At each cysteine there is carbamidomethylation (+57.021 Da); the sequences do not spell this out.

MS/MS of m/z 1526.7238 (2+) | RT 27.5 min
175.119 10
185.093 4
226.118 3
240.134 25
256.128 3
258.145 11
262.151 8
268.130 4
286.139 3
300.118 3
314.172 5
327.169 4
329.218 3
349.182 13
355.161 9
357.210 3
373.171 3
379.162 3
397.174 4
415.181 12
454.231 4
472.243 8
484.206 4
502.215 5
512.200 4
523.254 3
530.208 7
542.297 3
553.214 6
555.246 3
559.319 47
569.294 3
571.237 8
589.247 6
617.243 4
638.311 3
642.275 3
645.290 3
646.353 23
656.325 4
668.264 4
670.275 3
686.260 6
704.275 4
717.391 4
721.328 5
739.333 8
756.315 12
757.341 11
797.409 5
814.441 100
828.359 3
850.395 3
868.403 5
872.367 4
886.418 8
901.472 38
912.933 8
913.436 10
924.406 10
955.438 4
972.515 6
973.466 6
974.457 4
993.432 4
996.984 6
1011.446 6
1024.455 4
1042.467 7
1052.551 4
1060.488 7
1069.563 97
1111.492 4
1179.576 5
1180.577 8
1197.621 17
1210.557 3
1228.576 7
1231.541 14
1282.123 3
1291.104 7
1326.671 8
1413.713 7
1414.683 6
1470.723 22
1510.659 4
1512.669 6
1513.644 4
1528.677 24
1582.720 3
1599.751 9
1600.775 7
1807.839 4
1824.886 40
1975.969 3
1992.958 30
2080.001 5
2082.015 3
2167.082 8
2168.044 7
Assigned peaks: {"814.441": "y(8)", "1069.563": "y(11)", "559.319": "y(5)", "1824.886": "y(18)", "901.472": "y(9)", "1992.958": "y(20)", "240.134": "b(3)-H2O", "646.353": "y(6)", "1470.723": "y(15)", "1197.621": "y(12)", "349.182": "y(3)", "415.181": "int PSTE", "258.145": "b(3)", "175.119": "y(1)", "913.436": "y(18)++ isotope", "1599.751": "y(16)", "355.161": "int PQE", "886.418": "b(9)", "472.243": "b(5)", "912.933": "y(18)++", "1326.671": "y(13)", "1180.577": "y(12)-NH3", "262.151": "y(2)", "1413.713": "y(14)", "1060.488": "b(11)", "1228.576": "b(13)", "1291.104": "y(26)++", "1042.467": "b(11)-H2O", "589.247": "int PSTESS", "996.984": "y(20)++", "972.515": "y(10)", "868.403": "b(9)-H2O", "2080.001": "y(21)", "502.215": "int PSTES", "797.409": "y(8)-NH3", "314.172": "int VVD", "268.130": "int PST-H2O", "1052.551": "y(11)-NH3", "955.438": "b(10)-H2O", "454.231": "b(5)-H2O", "1807.839": "y(18)-NH3", "656.325": "b(7)", "185.093": "int PS", "717.391": "y(7)", "327.169": "int ASPA", "1210.557": "b(13)-H2O", "638.311": "b(7)-H2O", "286.139": "int PST", "226.118": "int PQ", "569.294": "b(6)", "329.218": "a(4)", "357.210": "b(4)", "1582.720": "b(16)", "300.118": "int DPS", "542.297": "y(5)-NH3", "523.254": "int PAPQE", "256.128": "int SPA"}
Best match: ASVVDPSTESSPAPQEGSEQPASPASPLSSR (high)
Mods: none | Elemental formula: C126H202N36O52 | Error: +2.0 ppm | Explained intensity: 74% | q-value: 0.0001 | Taxon: Homo sapiens | Precursor neutral mass: 3051.433 Da | Residues whose order the peaks leave open: A1-V3, T8-E9, P12-A13, P14-Q15, P27-L28

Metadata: The sample was obtained from Homo sapiens. Sample conditions: strain: U2OS; material: cells; genotype: TMEM55B wild type-GFP expression (adenovirus); extract: GFP pull-down, gel band, chymotrypsin digest. Acquired on Orbitrap Fusion Lumos with HCD.